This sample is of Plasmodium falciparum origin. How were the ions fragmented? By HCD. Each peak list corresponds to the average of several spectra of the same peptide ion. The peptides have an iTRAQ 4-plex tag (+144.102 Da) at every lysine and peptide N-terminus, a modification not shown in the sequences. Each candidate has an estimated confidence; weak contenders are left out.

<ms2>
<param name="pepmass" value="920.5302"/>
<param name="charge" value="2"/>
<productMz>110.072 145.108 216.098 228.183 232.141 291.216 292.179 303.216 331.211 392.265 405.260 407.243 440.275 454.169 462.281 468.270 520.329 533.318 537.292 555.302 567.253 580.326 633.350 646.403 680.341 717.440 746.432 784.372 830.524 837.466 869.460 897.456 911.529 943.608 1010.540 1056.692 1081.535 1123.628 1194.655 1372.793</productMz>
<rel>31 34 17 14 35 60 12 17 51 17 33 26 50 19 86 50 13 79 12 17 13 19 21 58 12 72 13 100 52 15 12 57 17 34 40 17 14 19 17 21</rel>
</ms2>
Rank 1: SVHSNDIIIALAGNK - 0.99
Modifications: only the fixed ones
Elemental formula: C75[13C]6H138N22[15N]2O24
Share of listed intensity explained: 85%
Bond coverage: 13 of 14
Residues whose order the peaks leave open: N5-D6
Assigned peaks: 110.072 immonium H, 145.108 intact tag, 232.141 b1, 291.216 y1, 303.216 a2, 331.211 b2, 405.260 y2, 440.275 a3, 454.169 HSND internal, 462.281 y3, 468.270 b3, 533.318 y4, 537.292 b4-H2O, 555.302 b4, 646.403 y5, 717.440 y6, 746.432 y13-H2O++, 784.372 b6, 830.524 y7, 869.460 a7, 897.456 b7, 911.529 parent-H2O++, 943.608 y8, 1010.540 b8, 1056.692 y9, 1123.628 b9, 1194.655 b10, 1372.793 y12